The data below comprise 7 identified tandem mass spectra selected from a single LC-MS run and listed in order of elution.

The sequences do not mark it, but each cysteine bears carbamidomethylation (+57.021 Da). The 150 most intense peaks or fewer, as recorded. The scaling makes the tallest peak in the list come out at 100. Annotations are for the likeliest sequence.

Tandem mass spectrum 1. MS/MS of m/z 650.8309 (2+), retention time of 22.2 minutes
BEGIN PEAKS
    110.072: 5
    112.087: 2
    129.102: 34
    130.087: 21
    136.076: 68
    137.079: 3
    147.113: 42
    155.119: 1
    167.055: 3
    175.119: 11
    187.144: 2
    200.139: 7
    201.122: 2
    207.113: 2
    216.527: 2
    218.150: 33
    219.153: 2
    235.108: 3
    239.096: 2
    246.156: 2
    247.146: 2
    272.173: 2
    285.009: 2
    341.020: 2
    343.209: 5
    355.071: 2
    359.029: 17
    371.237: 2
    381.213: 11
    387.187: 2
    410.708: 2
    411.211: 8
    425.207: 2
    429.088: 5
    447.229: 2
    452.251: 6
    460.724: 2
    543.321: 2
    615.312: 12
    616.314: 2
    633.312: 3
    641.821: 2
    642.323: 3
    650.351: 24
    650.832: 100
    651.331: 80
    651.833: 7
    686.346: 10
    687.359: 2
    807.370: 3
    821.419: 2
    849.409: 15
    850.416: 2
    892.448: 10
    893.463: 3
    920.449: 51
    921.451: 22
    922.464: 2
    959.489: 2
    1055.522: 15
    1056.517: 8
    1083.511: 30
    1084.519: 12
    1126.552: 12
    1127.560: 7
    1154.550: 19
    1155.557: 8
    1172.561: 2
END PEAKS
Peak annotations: [(147.11, "y1 +K"), (218.15, "y2 +A"), (381.21, "y3 +Y"), (452.25, "y4 +A"), (371.24, "b3 +LTR"), (615.31, "b5 +ED"), (686.35, "b6 +A"), (849.41, "b7 +Y"), (425.21, "b7^2"), (920.45, "b8 +A"), (460.72, "b8^2"), (1083.51, "b9 +Y"), (1154.55, "b10 +A"), (129.10, "y1-H2O"), (130.09, "y1-NH3"), (200.14, "y2-H2O"), (201.12, "y2-NH3"), (187.14, "a2"), (821.42, "a7"), (892.45, "a8"), (1055.52, "a9"), (1126.55, "a10"), (641.82, "precursor-H2O^2"), (642.32, "precursor-NH3^2"), (650.83, "precursor^2"), (207.11, "internal AY-CO"), (235.11, "internal AY"), (112.09, "R-NH3 immonium"), (136.08, "Y immonium"), (137.08, "Y immonium isotope"), (219.15, "y2 isotope"), (616.31, "b5 isotope"), (651.33, "precursor^2 isotope"), (651.83, "precursor^2 2nd isotope"), (850.42, "b7 isotope"), (921.45, "b8 isotope"), (1056.52, "a9 isotope"), (1084.52, "b9 isotope"), (1127.56, "a10 isotope"), (1155.56, "b10 isotope")]
ID: LTREDAYAYAK
Conf.: almost certain, 99%

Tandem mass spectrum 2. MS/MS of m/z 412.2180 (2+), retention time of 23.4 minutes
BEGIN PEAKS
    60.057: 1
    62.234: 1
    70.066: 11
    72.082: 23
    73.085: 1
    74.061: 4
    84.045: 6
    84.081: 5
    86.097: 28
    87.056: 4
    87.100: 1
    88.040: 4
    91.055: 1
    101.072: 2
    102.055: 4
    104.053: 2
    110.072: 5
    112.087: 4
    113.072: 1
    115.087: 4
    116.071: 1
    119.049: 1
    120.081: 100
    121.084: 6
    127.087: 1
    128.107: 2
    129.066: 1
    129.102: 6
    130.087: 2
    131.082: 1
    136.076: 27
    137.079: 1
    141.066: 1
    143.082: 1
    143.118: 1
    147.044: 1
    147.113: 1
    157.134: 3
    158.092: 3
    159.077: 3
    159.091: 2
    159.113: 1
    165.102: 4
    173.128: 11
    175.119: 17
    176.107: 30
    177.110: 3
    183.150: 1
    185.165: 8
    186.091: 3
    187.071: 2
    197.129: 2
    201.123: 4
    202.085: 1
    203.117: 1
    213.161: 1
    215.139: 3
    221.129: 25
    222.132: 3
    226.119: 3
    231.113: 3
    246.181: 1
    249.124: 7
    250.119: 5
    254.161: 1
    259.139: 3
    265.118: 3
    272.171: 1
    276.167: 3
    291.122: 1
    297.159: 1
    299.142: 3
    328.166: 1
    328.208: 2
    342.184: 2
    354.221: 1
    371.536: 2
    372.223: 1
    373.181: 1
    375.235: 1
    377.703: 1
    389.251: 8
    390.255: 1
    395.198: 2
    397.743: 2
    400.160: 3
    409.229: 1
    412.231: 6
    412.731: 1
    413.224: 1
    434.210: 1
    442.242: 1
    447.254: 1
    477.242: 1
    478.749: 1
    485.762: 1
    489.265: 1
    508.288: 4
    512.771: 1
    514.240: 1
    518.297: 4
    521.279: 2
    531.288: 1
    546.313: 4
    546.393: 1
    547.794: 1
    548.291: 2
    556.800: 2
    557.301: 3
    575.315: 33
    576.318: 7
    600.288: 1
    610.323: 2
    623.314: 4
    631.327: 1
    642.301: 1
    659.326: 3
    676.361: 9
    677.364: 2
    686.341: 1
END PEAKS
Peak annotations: [(175.12, "y1 +R"), (276.17, "y2 +T"), (389.25, "y3 +L"), (518.30, "y4 +E"), (575.32, "y5 +G"), (676.36, "y6 +T"), (249.12, "b2 +FT"), (158.09, "y1-NH3"), (259.14, "y2-NH3"), (372.22, "y3-NH3"), (557.30, "y5-H2O"), (231.11, "b2-H2O"), (221.13, "a2"), (131.08, "internal TG-CO"), (141.07, "internal TG-H2O"), (159.08, "internal TG"), (187.07, "internal GE"), (197.13, "internal LT-H2O"), (215.14, "internal LT"), (74.06, "T immonium"), (84.05, "E-H2O immonium"), (86.10, "L/I immonium"), (102.06, "E immonium"), (112.09, "R-NH3 immonium"), (120.08, "F immonium"), (87.10, "L/I immonium isotope"), (121.08, "F immonium isotope"), (222.13, "a2 isotope"), (390.26, "y3 isotope"), (576.32, "y5 isotope"), (677.36, "y6 isotope")]
ID: FTGELTR
Conf.: almost certain, 99%

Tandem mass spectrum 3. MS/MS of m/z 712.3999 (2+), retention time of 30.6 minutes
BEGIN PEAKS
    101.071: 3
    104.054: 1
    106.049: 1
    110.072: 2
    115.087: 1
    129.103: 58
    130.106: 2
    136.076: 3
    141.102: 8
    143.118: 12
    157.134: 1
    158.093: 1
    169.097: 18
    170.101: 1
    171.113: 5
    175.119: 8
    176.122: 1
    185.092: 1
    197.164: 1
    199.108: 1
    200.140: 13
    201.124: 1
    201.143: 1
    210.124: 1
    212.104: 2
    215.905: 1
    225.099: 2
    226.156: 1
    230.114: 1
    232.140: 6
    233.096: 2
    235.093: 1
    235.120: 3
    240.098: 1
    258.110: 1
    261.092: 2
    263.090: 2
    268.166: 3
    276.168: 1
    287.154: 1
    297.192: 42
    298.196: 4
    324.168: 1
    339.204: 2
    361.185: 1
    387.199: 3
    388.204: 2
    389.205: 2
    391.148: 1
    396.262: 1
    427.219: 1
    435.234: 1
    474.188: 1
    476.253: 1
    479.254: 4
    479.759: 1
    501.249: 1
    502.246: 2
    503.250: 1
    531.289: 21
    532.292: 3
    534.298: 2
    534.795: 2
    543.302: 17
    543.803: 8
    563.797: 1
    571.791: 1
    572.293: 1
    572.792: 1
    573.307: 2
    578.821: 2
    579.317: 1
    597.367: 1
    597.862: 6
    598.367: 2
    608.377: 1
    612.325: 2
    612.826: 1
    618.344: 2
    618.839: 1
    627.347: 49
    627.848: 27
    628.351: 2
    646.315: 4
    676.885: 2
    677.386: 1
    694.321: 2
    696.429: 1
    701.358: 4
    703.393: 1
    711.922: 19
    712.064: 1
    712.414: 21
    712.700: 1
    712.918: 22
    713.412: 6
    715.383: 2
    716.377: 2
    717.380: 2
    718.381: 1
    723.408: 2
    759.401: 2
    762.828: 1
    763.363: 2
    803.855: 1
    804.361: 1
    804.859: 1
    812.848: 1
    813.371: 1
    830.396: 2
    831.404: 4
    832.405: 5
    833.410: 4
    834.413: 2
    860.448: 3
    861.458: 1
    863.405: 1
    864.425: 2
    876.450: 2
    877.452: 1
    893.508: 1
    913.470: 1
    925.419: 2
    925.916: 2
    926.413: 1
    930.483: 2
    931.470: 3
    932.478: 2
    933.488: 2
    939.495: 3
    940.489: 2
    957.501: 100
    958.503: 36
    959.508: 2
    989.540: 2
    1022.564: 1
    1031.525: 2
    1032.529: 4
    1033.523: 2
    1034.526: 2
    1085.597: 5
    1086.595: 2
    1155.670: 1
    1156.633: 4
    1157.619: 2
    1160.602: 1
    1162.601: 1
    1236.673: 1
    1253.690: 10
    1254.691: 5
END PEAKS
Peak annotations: [(175.12, "y1 +R"), (232.14, "y2 +G"), (361.19, "y3 +E"), (531.29, "y5 +GI"), (646.32, "y6 +D"), (759.40, "y7 +L"), (860.45, "y8 +T"), (957.50, "y9 +P"), (479.25, "y9^2"), (1085.60, "y10 +K"), (543.30, "y10^2"), (1156.63, "y11 +A"), (578.82, "y11^2"), (1253.69, "y12 +P"), (627.35, "y12^2"), (676.89, "y13^2 +V"), (171.11, "b2 +AV"), (268.17, "b3 +P"), (339.20, "b4 +A"), (893.51, "b9"), (158.09, "y1-NH3"), (939.50, "y9-H2O"), (534.30, "y10-H2O^2"), (618.34, "y12-H2O^2"), (143.12, "a2"), (703.39, "precursor-H2O^2"), (141.10, "internal PA-CO"), (169.10, "internal PA"), (199.11, "internal PT"), (200.14, "internal AK"), (226.16, "internal KP"), (297.19, "internal PAK"), (396.26, "internal VPAK"), (427.22, "internal PTLD"), (608.38, "internal PAKPTL"), (170.10, "internal PA isotope"), (176.12, "y1 isotope"), (201.14, "internal AK isotope"), (298.20, "internal PAK isotope"), (479.76, "y9^2 isotope"), (532.29, "y5 isotope"), (534.80, "y10-H2O^2 isotope"), (543.80, "y10^2 isotope"), (579.32, "y11^2 isotope"), (627.85, "y12^2 isotope"), (628.35, "y12^2 2nd isotope"), (677.39, "y13^2 isotope"), (861.46, "y8 isotope"), (958.50, "y9 isotope"), (959.51, "y9 2nd isotope"), (1086.60, "y10 isotope"), (1254.69, "y12 isotope")]
ID: AVPAKPTLDGIEGR
Conf.: almost certain, 99%

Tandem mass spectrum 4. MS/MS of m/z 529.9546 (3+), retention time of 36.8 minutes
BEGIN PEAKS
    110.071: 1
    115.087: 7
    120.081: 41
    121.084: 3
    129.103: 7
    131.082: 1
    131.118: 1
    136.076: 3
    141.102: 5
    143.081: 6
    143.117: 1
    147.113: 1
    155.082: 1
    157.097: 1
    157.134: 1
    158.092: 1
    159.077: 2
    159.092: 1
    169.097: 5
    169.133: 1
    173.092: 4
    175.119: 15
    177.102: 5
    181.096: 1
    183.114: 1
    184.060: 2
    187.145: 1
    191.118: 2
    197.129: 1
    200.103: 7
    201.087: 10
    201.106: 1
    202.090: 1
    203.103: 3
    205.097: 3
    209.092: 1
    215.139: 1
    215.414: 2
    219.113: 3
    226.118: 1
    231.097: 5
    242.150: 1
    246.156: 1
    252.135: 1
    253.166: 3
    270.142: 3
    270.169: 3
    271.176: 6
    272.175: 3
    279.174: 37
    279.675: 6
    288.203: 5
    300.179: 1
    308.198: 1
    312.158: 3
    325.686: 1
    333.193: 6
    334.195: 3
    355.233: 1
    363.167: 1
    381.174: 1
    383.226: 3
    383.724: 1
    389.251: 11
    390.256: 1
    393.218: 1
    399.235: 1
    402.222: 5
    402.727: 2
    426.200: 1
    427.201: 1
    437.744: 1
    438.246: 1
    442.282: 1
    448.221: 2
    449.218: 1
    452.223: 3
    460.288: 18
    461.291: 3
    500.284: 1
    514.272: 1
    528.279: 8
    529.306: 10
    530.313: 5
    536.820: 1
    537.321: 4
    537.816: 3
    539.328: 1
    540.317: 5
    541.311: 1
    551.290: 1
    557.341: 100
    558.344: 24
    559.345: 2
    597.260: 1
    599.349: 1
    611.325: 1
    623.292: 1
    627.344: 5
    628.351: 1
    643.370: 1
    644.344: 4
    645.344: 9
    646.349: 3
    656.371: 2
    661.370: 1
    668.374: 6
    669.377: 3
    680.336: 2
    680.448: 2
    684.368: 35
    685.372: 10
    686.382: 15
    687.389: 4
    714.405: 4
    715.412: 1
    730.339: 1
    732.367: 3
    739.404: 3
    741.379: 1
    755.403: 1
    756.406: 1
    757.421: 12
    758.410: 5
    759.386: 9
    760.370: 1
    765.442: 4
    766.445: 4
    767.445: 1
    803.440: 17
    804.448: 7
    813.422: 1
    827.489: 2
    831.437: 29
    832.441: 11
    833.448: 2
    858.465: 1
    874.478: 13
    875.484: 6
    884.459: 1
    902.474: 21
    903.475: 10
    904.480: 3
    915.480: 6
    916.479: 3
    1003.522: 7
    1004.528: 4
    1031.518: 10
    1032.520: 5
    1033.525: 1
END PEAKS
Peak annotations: [(175.12, "y1 +R"), (288.20, "y2 +L"), (389.25, "y3 +T"), (460.29, "y4 +A"), (557.34, "y5 +P"), (279.17, "y5^2"), (686.38, "y6 +E"), (757.42, "y7 +A"), (399.24, "b3 +IRE"), (528.28, "b4 +E"), (627.34, "b5 +V"), (684.37, "b6 +G"), (831.44, "b7 +F"), (902.47, "b8 +A"), (1031.52, "b9 +E"), (158.09, "y1-NH3"), (271.18, "y2-NH3"), (442.28, "y4-H2O"), (539.33, "y5-H2O"), (540.32, "y5-NH3"), (270.17, "y5-H2O^2"), (668.37, "y6-H2O"), (739.40, "y7-H2O"), (253.17, "b2-NH3"), (191.12, "b3-H2O^2"), (813.42, "b7-H2O"), (884.46, "b8-H2O"), (500.28, "a4"), (599.35, "a5"), (656.37, "a6"), (803.44, "a7"), (874.48, "a8"), (1003.52, "a9"), (129.10, "internal VG-CO"), (141.10, "internal PA-CO"), (155.08, "internal AT-H2O"), (157.10, "internal VG"), (169.10, "internal PA"), (173.09, "internal AT"), (177.10, "internal GF-CO"), (187.15, "internal TL-CO"), (197.13, "internal TL-H2O"), (201.09, "internal AE"), (205.10, "internal GF"), (215.14, "internal TL"), (219.11, "internal FA"), (120.08, "F immonium"), (121.08, "F immonium isotope"), (202.09, "internal AE isotope"), (279.68, "y5^2 isotope"), (390.26, "y3 isotope"), (461.29, "y4 isotope"), (558.34, "y5 isotope"), (559.35, "y5 2nd isotope"), (628.35, "b5 isotope"), (669.38, "y6-H2O isotope"), (685.37, "b6 isotope"), (687.39, "y6 isotope"), (804.45, "a7 isotope"), (832.44, "b7 isotope"), (833.45, "b7 2nd isotope"), (875.48, "a8 isotope"), (903.48, "b8 isotope"), (904.48, "b8 2nd isotope"), (1004.53, "a9 isotope"), (1032.52, "b9 isotope"), (1033.53, "b9 2nd isotope")]
ID: IREEVGFAEPATLR
Conf.: almost certain, 99%

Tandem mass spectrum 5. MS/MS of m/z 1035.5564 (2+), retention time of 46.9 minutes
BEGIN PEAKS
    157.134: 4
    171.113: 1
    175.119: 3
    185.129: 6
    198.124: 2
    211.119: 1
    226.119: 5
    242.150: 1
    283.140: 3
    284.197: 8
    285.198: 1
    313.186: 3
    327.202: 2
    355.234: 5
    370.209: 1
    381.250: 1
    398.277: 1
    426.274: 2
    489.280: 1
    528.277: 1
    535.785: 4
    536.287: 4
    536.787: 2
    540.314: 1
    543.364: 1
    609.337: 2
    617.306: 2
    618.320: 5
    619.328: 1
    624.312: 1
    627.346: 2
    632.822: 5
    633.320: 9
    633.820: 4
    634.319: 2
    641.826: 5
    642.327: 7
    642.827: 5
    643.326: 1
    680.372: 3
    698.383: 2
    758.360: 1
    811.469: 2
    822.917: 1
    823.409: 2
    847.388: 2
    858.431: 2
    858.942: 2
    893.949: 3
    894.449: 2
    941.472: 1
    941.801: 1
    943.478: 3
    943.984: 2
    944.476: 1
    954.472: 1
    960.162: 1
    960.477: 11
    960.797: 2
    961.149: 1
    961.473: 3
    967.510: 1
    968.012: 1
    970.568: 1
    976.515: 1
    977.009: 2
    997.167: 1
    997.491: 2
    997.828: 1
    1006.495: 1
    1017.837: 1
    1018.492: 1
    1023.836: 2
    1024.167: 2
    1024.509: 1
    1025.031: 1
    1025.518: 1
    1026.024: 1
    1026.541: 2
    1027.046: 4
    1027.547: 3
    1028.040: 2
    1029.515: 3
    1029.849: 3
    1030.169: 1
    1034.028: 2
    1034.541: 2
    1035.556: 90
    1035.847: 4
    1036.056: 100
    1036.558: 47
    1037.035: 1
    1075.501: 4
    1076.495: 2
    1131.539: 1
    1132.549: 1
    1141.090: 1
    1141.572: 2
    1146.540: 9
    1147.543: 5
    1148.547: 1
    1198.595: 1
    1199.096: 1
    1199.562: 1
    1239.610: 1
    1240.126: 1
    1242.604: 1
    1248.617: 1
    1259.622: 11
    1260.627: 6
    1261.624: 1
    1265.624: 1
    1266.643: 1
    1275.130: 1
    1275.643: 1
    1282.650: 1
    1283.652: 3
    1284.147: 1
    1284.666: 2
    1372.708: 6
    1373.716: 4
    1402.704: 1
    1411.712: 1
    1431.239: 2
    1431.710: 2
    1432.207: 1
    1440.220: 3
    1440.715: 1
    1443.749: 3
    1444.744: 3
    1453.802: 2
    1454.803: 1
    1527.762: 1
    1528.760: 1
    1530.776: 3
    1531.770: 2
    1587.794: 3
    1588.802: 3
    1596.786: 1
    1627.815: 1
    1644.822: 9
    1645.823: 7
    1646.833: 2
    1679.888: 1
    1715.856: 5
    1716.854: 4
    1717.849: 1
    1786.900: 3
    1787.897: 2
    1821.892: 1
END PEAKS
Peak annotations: [(175.12, "y1 +R"), (543.36, "y5"), (970.57, "y10"), (1453.80, "y15"), (1679.89, "y17 +PE"), (617.31, "b5"), (858.43, "b8 +GLA"), (1527.76, "b15"), (211.12, "b2-NH3"), (954.47, "b9-H2O"), (1026.54, "precursor-H2O^2"), (1027.05, "precursor-NH3^2"), (1035.56, "precursor^2"), (1027.55, "precursor-NH3^2 isotope"), (1028.04, "precursor-NH3^2 2nd isotope"), (1036.06, "precursor^2 isotope"), (1036.56, "precursor^2 2nd isotope"), (1454.80, "y15 isotope"), (1528.76, "b15 isotope")]
ID: ARYPEGLANQGIGAELIAAR
Conf.: highly likely, 90%
Probably co-isolated: AIVAAGGSAIIADLNDERGEK, 2+, precursor 1035.55. Ions: b2 185.13, b3 284.20, b4 355.23, b5 426.27, y4 489.28, b7 540.31, y5 618.32, b8 627.35, b9 698.38, b10 811.47, y7 847.39, y8 960.48, y9 1075.50, y10 1146.54, y11 1259.62, y12 1372.71, y13 1443.75, y14 1530.78, y15 1587.79, y16 1644.82, y17 1715.86, y18 1786.90

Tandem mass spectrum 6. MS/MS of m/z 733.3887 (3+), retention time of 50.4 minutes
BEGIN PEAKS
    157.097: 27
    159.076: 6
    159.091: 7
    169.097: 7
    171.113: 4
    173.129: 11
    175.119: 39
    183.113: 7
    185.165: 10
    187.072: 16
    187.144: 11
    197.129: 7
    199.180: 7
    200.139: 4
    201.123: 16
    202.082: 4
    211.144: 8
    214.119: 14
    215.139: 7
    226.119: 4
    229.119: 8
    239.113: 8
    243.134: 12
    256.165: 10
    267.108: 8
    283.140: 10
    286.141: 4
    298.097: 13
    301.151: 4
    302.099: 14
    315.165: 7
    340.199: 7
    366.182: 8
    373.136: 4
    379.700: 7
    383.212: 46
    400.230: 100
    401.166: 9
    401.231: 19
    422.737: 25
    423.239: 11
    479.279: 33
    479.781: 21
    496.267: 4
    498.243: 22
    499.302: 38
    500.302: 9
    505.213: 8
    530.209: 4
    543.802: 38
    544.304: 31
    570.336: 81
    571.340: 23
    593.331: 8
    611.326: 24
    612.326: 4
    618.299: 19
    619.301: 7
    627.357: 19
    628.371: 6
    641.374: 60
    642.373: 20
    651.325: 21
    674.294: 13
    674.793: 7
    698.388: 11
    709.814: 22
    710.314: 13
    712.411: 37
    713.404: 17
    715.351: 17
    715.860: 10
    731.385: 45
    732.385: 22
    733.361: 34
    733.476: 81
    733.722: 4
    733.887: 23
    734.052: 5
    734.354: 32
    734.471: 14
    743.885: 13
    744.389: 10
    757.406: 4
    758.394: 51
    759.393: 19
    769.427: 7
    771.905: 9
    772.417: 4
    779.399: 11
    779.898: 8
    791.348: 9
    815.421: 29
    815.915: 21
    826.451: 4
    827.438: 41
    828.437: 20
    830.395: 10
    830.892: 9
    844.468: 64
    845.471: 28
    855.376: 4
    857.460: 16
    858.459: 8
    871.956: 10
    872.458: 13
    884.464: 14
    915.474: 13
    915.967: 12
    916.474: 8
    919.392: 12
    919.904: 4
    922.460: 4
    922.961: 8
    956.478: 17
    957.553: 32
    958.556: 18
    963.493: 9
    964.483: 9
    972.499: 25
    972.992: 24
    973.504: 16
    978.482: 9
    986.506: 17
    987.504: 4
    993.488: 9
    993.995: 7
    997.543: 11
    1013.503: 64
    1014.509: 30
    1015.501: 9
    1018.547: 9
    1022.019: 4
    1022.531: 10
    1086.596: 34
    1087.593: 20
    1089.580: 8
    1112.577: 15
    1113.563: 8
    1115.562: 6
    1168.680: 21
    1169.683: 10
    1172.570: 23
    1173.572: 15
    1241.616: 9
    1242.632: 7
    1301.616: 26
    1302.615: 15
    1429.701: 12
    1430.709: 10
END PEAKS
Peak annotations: [(175.12, "y1 +R"), (400.23, "y4 +PAG"), (499.30, "y5 +V"), (570.34, "y6 +A"), (641.37, "y7 +A"), (712.41, "y8 +A"), (827.44, "y9 +D"), (956.48, "y10 +E"), (1013.50, "y11 +G"), (1112.58, "y12 +V"), (1241.62, "y13 +E"), (239.11, "b2 +TH"), (505.21, "b4 +HE"), (618.30, "b5 +L"), (731.39, "b6 +L"), (844.47, "b7 +L"), (422.74, "b7^2"), (957.55, "b8 +I"), (479.28, "b8^2"), (1086.60, "b9 +E"), (543.80, "b9^2"), (593.33, "b10^2 +V"), (743.89, "b13^2 +GED"), (779.40, "b14^2 +A"), (826.45, "b7-H2O"), (157.10, "internal VG"), (159.08, "internal GE-CO"), (169.10, "internal PA"), (171.11, "internal AV"), (187.07, "internal GE"), (197.13, "internal VP"), (201.12, "internal EV-CO"), (214.12, "internal AAA"), (215.14, "internal EL-CO"), (226.12, "internal PAG"), (229.12, "internal EV"), (243.13, "internal EL"), (267.11, "internal HE"), (286.14, "internal EVG"), (302.10, "internal GED"), (373.14, "internal GEDA"), (401.17, "internal VGED"), (401.23, "y4 isotope"), (423.24, "b7^2 isotope"), (479.78, "b8^2 isotope"), (500.30, "y5 isotope"), (544.30, "b9^2 isotope"), (571.34, "y6 isotope"), (619.30, "b5 isotope"), (642.37, "y7 isotope"), (732.39, "b6 isotope"), (744.39, "b13^2 isotope"), (779.90, "b14^2 isotope"), (828.44, "y9 isotope"), (845.47, "b7 isotope"), (958.56, "b8 isotope"), (1014.51, "y11 isotope"), (1087.59, "b9 isotope")]
ID: THHELLLIEVGEDAAAVPAGR
Conf.: almost certain, 99%

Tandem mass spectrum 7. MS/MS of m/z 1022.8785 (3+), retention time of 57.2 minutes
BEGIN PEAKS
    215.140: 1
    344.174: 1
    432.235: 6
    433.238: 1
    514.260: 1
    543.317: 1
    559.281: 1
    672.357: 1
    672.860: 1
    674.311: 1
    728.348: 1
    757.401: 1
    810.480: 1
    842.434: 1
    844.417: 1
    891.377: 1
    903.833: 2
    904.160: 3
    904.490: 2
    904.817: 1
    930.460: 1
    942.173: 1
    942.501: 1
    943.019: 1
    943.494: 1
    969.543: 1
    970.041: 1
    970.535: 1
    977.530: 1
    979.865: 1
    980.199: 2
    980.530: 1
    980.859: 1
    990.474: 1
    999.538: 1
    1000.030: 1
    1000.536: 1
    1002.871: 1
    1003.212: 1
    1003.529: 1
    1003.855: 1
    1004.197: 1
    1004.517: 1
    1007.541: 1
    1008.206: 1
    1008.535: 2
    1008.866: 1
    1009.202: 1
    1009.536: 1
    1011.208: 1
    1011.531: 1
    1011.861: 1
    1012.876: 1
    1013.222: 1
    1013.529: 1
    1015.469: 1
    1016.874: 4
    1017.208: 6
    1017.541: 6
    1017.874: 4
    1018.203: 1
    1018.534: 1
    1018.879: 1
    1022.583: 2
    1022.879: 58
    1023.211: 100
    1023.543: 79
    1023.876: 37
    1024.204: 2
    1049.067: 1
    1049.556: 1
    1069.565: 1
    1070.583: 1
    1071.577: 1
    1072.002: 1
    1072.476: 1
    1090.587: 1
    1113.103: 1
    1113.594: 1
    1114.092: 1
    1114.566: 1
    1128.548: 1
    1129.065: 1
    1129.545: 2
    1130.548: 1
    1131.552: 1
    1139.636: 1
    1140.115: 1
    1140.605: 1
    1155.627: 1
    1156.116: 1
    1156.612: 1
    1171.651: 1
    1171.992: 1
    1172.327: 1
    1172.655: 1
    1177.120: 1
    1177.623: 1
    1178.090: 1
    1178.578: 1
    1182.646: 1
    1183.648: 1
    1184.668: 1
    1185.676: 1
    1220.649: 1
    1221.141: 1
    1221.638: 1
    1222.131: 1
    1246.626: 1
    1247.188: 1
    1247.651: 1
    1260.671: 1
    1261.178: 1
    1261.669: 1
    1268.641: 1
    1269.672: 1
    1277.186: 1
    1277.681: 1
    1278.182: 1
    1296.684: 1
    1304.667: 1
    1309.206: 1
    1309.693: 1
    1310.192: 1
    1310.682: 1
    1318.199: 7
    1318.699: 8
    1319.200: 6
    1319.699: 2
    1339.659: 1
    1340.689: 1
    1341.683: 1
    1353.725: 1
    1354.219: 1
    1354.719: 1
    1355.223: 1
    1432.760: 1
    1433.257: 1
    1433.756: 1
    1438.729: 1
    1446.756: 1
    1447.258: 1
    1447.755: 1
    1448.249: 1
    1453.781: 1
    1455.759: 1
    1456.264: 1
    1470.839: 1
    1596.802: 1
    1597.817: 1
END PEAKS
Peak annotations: [(432.24, "y3 +AWR"), (757.40, "y6 +PID"), (1129.55, "y10"), (1455.76, "y13 +VAR"), (999.54, "y19^2"), (1049.07, "y20^2 +V"), (1113.10, "y21^2 +Q"), (1177.12, "y22^2 +Q"), (1220.65, "y23^2 +S"), (1277.19, "y24^2 +L"), (942.17, "y26^3 +DR"), (979.87, "y27^3 +L"), (514.26, "b4"), (842.43, "b7 +LSQ"), (1069.57, "b9 +QV"), (1182.65, "b10 +L"), (1453.78, "b13 +GTL"), (969.54, "b18^2"), (1155.63, "b22^2"), (1260.67, "b24^2 +PI"), (1318.20, "b25^2 +D"), (1353.73, "b26^2 +A"), (1446.76, "b27^2 +W"), (344.17, "y2-NH3"), (1015.47, "y9-NH3"), (1268.64, "y11-NH3"), (1339.66, "y12-NH3"), (1438.73, "y13-NH3"), (1596.80, "y15-NH3"), (1309.21, "b25-H2O^2"), (215.14, "a2"), (1016.87, "precursor-H2O^3"), (1022.88, "precursor^3"), (433.24, "y3 isotope"), (942.50, "y26^3 isotope"), (970.04, "b18^2 isotope"), (970.54, "b18^2 2nd isotope"), (980.20, "y27^3 isotope"), (980.53, "y27^3 2nd isotope"), (980.86, "y27^3 3rd isotope"), (1017.21, "precursor-H2O^3 isotope"), (1017.54, "precursor-H2O^3 2nd isotope"), (1017.87, "precursor-H2O^3 3rd isotope"), (1023.21, "precursor^3 isotope"), (1023.54, "precursor^3 2nd isotope"), (1023.88, "precursor^3 3rd isotope"), (1130.55, "y10 isotope"), (1131.55, "y10 2nd isotope"), (1177.62, "y22^2 isotope"), (1183.65, "b10 isotope"), (1221.14, "y23^2 isotope"), (1221.64, "y23^2 2nd isotope"), (1222.13, "y23^2 3rd isotope"), (1261.18, "b24^2 isotope"), (1261.67, "b24^2 2nd isotope"), (1277.68, "y24^2 isotope"), (1278.18, "y24^2 2nd isotope"), (1318.70, "b25^2 isotope"), (1319.20, "b25^2 2nd isotope"), (1319.70, "b25^2 3rd isotope"), (1354.22, "b26^2 isotope"), (1354.72, "b26^2 2nd isotope"), (1355.22, "b26^2 3rd isotope"), (1447.26, "b27^2 isotope"), (1447.76, "b27^2 2nd isotope"), (1448.25, "b27^2 3rd isotope"), (1597.82, "y15-NH3 isotope")]
ID: ELDRLSQQVLGTLGTVARPSGMPIDAWR
Conf.: almost certain, 99%

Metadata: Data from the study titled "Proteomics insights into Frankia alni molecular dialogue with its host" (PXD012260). The sample was prepared from Frankia alni ACN14a. Sample conditions: strain: ACN14a. The proteins had been digested by trypsin. Measurements were performed with Q Exactive as the instrument.